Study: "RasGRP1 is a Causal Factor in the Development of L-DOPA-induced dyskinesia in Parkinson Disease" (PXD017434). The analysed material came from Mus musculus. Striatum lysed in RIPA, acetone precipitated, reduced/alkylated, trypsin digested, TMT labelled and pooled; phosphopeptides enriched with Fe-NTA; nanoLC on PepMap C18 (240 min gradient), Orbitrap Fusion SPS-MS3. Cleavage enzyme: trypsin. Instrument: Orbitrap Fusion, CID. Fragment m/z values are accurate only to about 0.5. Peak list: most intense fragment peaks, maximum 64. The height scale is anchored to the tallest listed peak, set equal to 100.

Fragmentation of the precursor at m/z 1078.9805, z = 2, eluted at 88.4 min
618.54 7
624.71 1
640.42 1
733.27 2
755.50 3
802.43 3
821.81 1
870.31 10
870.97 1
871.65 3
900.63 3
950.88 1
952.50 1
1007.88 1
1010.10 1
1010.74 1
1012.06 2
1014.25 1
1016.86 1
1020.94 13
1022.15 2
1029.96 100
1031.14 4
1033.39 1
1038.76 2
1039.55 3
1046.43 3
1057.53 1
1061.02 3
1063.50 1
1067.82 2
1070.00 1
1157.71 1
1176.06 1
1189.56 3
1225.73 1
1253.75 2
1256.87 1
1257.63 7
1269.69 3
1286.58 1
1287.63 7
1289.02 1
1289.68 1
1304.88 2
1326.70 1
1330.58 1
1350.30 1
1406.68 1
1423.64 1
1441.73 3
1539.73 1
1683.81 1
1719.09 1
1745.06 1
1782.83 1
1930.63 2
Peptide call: [+229.1629]-SHWDDGTNDS[+79.9663]DLEK[+229.1629]
Probability correct: 98%
Error: -0.0 ppm
Explained intensity: 66%
Species: Mus musculus
Neutral mass: 2155.946 Da
Residues the ladder does not order: S1-D4, G6-D9, S10-D11, L12-K14
Ions assigned: 618.54 = y(3) | 755.50 = b(4) | 802.43 = y(5)-H3PO4 | 870.31 = b(5) | 900.63 = y(5) | 1029.96 = precursor-H3PO4²⁺ | 1189.56 = y(9)-H3PO4 | 1257.63 = b(9) | 1269.69 = y(9)-H2O | 1287.63 = y(9) | 1304.88 = y(10)-H3PO4 | 1326.70 = b(10)-H3PO4 | 1441.73 = b(11)-H3PO4 | 1683.81 = b(13)-H3PO4